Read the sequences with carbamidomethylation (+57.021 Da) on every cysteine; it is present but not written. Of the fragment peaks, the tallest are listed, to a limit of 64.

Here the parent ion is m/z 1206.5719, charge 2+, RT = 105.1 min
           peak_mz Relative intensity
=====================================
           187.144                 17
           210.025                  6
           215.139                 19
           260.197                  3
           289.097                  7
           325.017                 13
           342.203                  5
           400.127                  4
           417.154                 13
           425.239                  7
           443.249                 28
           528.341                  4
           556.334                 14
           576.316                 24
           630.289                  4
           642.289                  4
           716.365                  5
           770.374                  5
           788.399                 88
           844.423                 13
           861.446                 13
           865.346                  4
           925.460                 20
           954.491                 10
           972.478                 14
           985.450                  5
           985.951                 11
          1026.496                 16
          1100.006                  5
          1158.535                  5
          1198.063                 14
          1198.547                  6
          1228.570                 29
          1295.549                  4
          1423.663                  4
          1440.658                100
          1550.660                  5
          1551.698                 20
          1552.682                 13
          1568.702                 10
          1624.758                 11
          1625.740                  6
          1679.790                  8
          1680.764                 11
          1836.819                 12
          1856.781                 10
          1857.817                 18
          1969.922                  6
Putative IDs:
1) TLLDLCQQPDAMTHPDGMQIK (prob. 99%)
Mods: only the fixed ones
Calculated monoisotopic mass: 2411.1283 Da
Precursor mass error: +0.4 ppm
Cleavages seen: 12 of 20
Protein: cAMP-activated global transcriptional regulator Vfr (vfr, P55222)
Position in protein: 151-171
Species: Pseudomonas aeruginosa
Explained peaks:
- a2, 187.14
- b2, 215.14
- y2, 260.20
- internal CQ, 289.10
- internal LLD, 342.20
- internal CQQ, 417.15
- b4-H2O, 425.24
- b4, 443.25
- a5, 528.34
- b5, 556.33
- y5, 576.32
- internal PDGMQI, 642.29
- b6, 716.37
- y7-H2O, 770.37
- y7, 788.40
- b7, 844.42
- y8, 925.46
- b8, 972.48
- y17++, 985.45
- y17++ iso1, 985.95
- y9, 1026.50
- precursor-NH3++, 1198.06
- y11, 1228.57
- y13, 1440.66
- y14-NH3, 1551.70
- y14, 1568.70
- b14, 1624.76
- b16, 1836.82
- y16, 1856.78
- y17, 1969.92

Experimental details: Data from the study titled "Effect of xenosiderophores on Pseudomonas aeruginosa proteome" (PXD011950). In terms of species, the sample is from Pseudomonas aeruginosa PAO1. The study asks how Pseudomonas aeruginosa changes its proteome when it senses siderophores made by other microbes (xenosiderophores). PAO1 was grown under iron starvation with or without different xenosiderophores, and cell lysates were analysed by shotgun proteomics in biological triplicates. Cells lysed by sonication; protein precipitated with ammonium acetate in methanol, reduced, alkylated and digested with trypsin; nanoLC-MS/MS on an EASY-nLC 1000 with a Q Exactive Plus, label-free shotgun proteomics. Recorded for this sample: strain: PAO1; material: cell lysate; medium: iron-starvation medium. The protease used was trypsin.